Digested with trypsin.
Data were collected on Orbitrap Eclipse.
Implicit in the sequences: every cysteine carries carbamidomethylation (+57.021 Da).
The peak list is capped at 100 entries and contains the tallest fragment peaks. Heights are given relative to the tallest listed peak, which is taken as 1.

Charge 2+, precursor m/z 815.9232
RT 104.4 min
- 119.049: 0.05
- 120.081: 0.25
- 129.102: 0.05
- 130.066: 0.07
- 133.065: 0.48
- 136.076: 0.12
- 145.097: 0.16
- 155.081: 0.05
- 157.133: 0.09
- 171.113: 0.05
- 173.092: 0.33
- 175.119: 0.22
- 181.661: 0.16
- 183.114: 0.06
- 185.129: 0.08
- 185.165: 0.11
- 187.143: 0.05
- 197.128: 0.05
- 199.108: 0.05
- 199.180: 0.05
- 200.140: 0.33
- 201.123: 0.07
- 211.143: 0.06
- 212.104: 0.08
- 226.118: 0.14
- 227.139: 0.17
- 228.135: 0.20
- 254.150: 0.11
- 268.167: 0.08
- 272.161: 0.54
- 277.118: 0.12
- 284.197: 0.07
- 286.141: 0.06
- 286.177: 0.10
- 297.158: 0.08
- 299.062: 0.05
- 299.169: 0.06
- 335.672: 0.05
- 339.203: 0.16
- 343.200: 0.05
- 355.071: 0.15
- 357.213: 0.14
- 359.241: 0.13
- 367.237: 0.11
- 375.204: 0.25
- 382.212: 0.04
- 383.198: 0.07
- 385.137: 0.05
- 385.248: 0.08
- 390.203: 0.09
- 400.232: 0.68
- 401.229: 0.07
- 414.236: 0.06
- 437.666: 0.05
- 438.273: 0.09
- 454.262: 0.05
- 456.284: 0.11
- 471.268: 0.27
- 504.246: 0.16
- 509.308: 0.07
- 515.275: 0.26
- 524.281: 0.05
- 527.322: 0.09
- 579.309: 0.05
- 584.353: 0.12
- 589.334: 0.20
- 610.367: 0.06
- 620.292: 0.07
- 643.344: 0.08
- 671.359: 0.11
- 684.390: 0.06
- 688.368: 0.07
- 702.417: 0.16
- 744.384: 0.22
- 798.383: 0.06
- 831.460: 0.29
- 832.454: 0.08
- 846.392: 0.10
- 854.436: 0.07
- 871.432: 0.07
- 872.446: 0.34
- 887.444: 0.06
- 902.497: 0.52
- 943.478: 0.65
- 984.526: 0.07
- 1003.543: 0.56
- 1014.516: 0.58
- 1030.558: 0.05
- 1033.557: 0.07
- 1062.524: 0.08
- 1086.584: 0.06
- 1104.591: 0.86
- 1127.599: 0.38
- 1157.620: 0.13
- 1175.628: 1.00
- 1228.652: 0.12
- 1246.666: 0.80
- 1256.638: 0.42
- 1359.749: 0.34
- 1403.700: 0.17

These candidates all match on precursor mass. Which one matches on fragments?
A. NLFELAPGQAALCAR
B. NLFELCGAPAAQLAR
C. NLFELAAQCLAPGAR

The answer is NLFELAAQCLAPGAR, option C. Matching the b and y ions to the spectrum gives 10 for A, 9 for B and 14 for C.

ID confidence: 99%
Explained peaks: 120.081 immonium F, 175.119 y1, 200.140 a2, 226.118 internal APG, 228.135 b2, 297.158 internal APGA, 339.203 internal LAPG, 375.204 b3, 390.203 internal LFE, 400.232 y4, 471.268 y5, 504.246 b4, 584.353 y6, 688.368 b6, 744.384 y7, 872.446 y8, 943.478 y9, 1014.516 y10, 1127.599 y11, 1256.638 y12
Likely interfering peptide: TAVLAATTAELTEALR (2+), giving 173.092 b2, 272.161 b3, 359.241 y3, 385.248 b4, 456.284 b5, 527.322 b6, 589.334 y5, 702.417 y6, 831.460 y7, 902.497 y8, 1003.543 y9, 1104.591 y10, 1175.628 y11, 1246.666 y12, 1359.749 y13